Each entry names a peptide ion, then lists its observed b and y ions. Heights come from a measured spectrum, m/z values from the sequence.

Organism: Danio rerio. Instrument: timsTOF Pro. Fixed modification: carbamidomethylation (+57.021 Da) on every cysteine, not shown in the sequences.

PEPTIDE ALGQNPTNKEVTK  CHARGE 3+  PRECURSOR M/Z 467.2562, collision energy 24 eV
248.160; 9 "y2"
347.229; 16 "y3"
359.708; 16 "y6^2"
370.208; 5 "b4"
410.232; 40 "y7^2"
458.759; 74 "y8^2"
476.271; 11 "y4"
484.251; 6 "b5"
515.780; 14 "y9^2"
576.804; 12 "b11^2"
579.809; 14 "y10^2"
581.304; 18 "b6"
604.366; 9 "y5"
608.320; 100 "y11^2"
664.862; 22 "y12^2"
718.409; 14 "y6"
819.457; 18 "y7"
916.510; 32 "y8"
1030.553; 12 "y9"

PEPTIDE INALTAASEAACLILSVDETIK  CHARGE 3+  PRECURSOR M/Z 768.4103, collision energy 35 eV
361.245; 38 "y3"
584.340; 51 "b6"
605.314; 16 "y5"
791.415; 100 "y7"
871.452; 35 "b9"
904.499; 19 "y8"
1013.526; 17 "b11"

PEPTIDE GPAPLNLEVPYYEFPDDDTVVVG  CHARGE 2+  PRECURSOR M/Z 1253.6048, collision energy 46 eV
274.176; 83 "y3"
373.245; 57 "y4"
436.255; 34 "b5"
550.298; 36 "b6"
589.319; 36 "y6"
663.382; 13 "b7"
792.425; 60 "b8"
891.493; 100 "b9"
916.426; 60 "y9"
988.546; 30 "b10"
1063.494; 19 "y10"
1151.609; 31 "b11"
1443.715; 26 "b13"

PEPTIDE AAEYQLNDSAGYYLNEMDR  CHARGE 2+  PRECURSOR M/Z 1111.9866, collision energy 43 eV
290.146; 16 "y2"
421.186; 54 "y3"
435.187; 57 "b4"
550.229; 24 "y4"
563.246; 31 "b5"
664.272; 92 "y5"
676.330; 100 "b6"
777.356; 31 "y6"
790.373; 27 "b7"
940.419; 54 "y7"
992.432; 24 "b9"
1063.469; 11 "b10"
1103.483; 51 "y8"
1160.504; 13 "y9"
1547.643; 13 "y13"

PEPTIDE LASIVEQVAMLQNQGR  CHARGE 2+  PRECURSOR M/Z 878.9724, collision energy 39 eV
272.160; 48 "b3"
360.199; 28 "y3"
385.245; 10 "b4"
474.242; 75 "y4"
484.313; 22 "b5"
602.300; 100 "y5"
613.356; 13 "b6"
715.385; 35 "y6"
741.414; 49 "b7"
840.483; 47 "b8"
846.425; 9 "y7"
911.520; 34 "b9"
917.462; 13 "y8"
1016.531; 12 "y9"
1144.589; 27 "y10"

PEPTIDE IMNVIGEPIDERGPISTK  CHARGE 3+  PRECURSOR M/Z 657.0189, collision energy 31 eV
245.132; 83 "b2"
335.193; 50 "y3"
359.175; 100 "b3"
444.251; 61 "y8^2"
448.277; 24 "y4"
458.243; 34 "b4"
501.764; 27 "y9^2"
571.327; 8 "b5"
602.351; 8 "y6"
606.833; 31 "y11^2"
628.349; 41 "b6"
671.354; 22 "y12^2"
684.353; 42 "b12^2"
699.865; 78 "y13^2"
756.407; 65 "y14^2"
757.391; 47 "b7"
758.452; 9 "y7"
805.941; 40 "y15^2"
854.444; 16 "b8"
862.963; 42 "y16^2"
887.495; 29 "y8"
928.483; 89 "y17^2"
1002.521; 9 "y9"
1115.605; 8 "y10"
1212.658; 34 "y11"
1398.722; 8 "y13"

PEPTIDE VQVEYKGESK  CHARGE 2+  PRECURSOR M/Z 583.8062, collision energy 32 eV
228.134; 2 "b2"
234.145; 3 "y2"
327.203; 10 "b3"
363.187; 2 "y3"
420.209; 42 "y4"
456.245; 4 "b4"
548.304; 17 "y5"
619.309; 4 "b5"
711.367; 37 "y6"
747.404; 9 "b6"
804.425; 4 "b7"
840.410; 56 "y7"
933.468; 7 "b8"
939.478; 100 "y8"
1020.500; 1 "b9"
1067.537; 6 "y9"

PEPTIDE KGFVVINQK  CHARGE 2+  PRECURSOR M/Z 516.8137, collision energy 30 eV
275.171; 35 "y2"
333.192; 37 "b3"
389.214; 77 "y3"
432.261; 82 "b4"
502.298; 100 "y4"
531.329; 90 "b5"
601.367; 69 "y5"
644.413; 61 "b6"
700.435; 61 "y6"
758.456; 30 "b7"
847.504; 27 "y7"
886.515; 4 "b8"
904.525; 61 "y8"

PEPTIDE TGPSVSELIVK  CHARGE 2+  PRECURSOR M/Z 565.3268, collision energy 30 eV
246.181; 97 "y2"
256.129; 40 "b3"
343.161; 61 "b4"
359.265; 100 "y3"
442.230; 45 "b5"
472.349; 49 "y4"
529.262; 12 "b6"
601.392; 49 "y5"
658.304; 32 "b7"
688.424; 71 "y6"
771.388; 28 "b8"
787.492; 92 "y7"
874.524; 40 "y8"
884.472; 29 "b9"
971.577; 33 "y9"
1028.599; 10 "y10"

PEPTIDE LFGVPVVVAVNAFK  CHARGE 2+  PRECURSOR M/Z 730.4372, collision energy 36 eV
261.160; 30 "b2"
294.181; 10 "y2"
318.181; 100 "b3"
365.218; 8 "y3"
417.250; 15 "b4"
479.261; 16 "y4"
514.302; 3 "b5"
578.330; 7 "y5"
613.371; 4 "b6"
649.367; 6 "y6"
712.439; 3 "b7"
748.435; 7 "y7"
847.504; 11 "y8"
946.572; 1 "y9"
1043.625; 10 "y10"
1166.693; 8 "b12"
1199.715; 1 "y12"

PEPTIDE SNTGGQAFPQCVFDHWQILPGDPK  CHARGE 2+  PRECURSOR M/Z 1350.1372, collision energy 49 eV
303.130; 67 "b3"
513.267; 92 "y5"
616.269; 100 "b7"
626.351; 43 "y6"
763.337; 90 "b8"

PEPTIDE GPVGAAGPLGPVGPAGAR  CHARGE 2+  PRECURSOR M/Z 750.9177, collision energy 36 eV
254.150; 76 "b3"
311.171; 39 "b4"
382.208; 29 "b5"
453.246; 76 "b6"
471.267; 62 "y5"
510.267; 61 "b7"
528.289; 41 "y6"
720.404; 32 "b9"
724.410; 33 "y8"
777.425; 47 "b10"
781.432; 29 "y9"
973.547; 42 "b12"
991.568; 41 "y11"
1030.568; 17 "b13"
1048.590; 100 "y12"
1119.627; 33 "y13"

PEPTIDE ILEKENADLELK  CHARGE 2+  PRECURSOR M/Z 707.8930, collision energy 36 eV
227.175; 54 "b2"
260.197; 48 "y2"
356.218; 100 "b3"
389.239; 27 "y3"
484.313; 62 "b4"
502.324; 85 "y4"
613.356; 64 "b5"
617.350; 33 "y5"
688.388; 56 "y6"
727.398; 52 "b6"
798.436; 11 "b7"
802.430; 65 "y7"
913.463; 52 "b8"
931.473; 57 "y8"
1026.547; 67 "b9"
1059.568; 45 "y9"
1155.589; 55 "b10"
1188.611; 12 "y10"